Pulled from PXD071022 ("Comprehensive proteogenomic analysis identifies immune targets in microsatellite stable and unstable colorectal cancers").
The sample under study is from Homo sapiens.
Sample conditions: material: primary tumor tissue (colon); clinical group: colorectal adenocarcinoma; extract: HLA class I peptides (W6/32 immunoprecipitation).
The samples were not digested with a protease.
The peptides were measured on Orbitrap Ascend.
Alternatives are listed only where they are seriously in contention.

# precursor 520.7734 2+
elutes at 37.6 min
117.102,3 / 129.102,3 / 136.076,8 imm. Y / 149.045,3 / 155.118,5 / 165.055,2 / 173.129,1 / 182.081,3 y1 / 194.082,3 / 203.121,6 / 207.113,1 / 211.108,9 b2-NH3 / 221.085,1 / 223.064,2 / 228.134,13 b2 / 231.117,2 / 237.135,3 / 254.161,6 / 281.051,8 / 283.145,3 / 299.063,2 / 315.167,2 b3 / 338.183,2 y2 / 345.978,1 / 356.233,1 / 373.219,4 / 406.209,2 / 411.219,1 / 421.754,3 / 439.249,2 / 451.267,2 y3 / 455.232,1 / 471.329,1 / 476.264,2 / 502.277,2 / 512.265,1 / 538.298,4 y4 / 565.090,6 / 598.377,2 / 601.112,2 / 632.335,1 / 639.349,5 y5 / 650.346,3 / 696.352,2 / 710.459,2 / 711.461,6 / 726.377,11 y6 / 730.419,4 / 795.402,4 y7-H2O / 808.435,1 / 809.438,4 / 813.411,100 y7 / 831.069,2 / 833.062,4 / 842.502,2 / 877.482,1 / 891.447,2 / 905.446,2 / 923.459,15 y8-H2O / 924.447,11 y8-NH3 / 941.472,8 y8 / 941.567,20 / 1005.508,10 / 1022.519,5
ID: VQSSTSIRY
Match probability: 99%
Formula: C44H73N13O16; Calculated monoisotopic mass: 1039.5298 Da; Precursor error: +2.3 ppm; Source protein: Cullin-4A (CUL4A, Q13619); Residues: 73-81; Protein's organism: Homo sapiens; Precursor neutral mass: 1039.532 Da; Order not shown by the fragments: none